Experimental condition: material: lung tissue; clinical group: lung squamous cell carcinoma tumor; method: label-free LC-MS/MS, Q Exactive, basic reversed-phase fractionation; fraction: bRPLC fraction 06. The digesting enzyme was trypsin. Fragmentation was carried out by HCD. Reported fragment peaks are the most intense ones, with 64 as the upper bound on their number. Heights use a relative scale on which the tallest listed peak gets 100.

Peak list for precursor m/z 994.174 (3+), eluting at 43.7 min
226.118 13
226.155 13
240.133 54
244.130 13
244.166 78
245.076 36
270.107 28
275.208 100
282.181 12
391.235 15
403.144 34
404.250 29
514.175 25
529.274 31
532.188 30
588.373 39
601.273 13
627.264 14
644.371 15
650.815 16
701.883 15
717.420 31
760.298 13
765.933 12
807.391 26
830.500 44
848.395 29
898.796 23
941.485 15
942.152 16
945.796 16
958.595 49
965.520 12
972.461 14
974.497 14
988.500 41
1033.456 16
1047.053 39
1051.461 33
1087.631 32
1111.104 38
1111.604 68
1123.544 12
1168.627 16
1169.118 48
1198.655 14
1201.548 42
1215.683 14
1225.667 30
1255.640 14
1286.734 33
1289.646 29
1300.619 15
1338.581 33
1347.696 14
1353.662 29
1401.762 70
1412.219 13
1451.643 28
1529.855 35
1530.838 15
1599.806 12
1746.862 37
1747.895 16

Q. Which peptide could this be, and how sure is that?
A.
1) GTEDELDKYSEALKDAQEKLELAEKK, 0.99

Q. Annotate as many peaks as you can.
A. {"244.13": "internal DK", "245.08": "internal ED", "270.11": "b3-H2O", "275.21": "y2", "403.14": "b4", "404.25": "y3", "514.18": "b5-H2O", "532.19": "b5", "588.37": "y5", "627.26": "b6-H2O", "717.42": "y6", "760.30": "b7", "830.50": "y7", "941.49": "y24(3+)", "958.60": "y8", "965.52": "y17(2+)", "988.50": "precursor-NH3(3+)", "1033.46": "b9-H2O", "1047.05": "y18(2+)", "1051.46": "b9", "1087.63": "y9", "1111.10": "y19(2+)", "1111.60": "y19(2+) M+1", "1123.54": "b20-H2O(2+)", "1168.63": "y20(2+)", "1198.66": "y10-NH3", "1215.68": "y10", "1286.73": "y11", "1338.58": "b12", "1353.66": "b24(2+)", "1401.76": "y12", "1451.64": "b13", "1529.86": "y13"}